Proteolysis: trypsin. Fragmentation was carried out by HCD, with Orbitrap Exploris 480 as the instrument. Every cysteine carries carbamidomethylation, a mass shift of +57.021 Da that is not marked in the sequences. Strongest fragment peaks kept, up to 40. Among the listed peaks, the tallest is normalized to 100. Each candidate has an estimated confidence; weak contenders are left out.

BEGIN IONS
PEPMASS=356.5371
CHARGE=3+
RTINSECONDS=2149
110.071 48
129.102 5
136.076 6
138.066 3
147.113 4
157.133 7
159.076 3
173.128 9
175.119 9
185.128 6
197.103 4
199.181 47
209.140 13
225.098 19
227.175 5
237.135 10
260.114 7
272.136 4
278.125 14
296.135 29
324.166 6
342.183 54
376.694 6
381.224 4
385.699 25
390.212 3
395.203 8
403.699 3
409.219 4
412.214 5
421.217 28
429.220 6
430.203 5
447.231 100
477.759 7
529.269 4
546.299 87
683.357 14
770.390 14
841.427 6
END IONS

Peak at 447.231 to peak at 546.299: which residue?
Delta = 99.068; match: valine (V) (residue mass 99.068).

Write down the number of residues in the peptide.
10 residues in total.

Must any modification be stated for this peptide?
No modifications to list.

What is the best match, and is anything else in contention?
1) LIASHVGTNR (prob. 99%)

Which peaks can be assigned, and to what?
110.071 (H immonium), 157.133 (IA-CO internal), 159.076 (AS internal), 175.119 (y1), 185.128 (IA internal), 197.103 (SH-CO internal), 199.181 (a2), 209.140 (HV-CO internal), 225.098 (SH internal), 227.175 (b2), 237.135 (HV internal), 272.136 (y2-NH3), 278.125 (ASH-H2O internal), 296.135 (ASH internal), 324.166 (SHV internal), 342.183 (y6++), 376.694 (y7-H2O++), 385.699 (y7++), 390.212 (y3), 395.203 (ASHV internal), 409.219 (IASH internal), 412.214 (y8-H2O++), 421.217 (y8++), 429.220 (y4-H2O), 430.203 (y4-NH3), 447.231 (y4), 477.759 (y9++), 529.269 (y5-NH3), 546.299 (y5), 683.357 (y6), 770.390 (y7), 841.427 (y8)

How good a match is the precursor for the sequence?
Expected m/z 356.5367; deviation +1.1 ppm.

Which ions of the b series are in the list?
b2.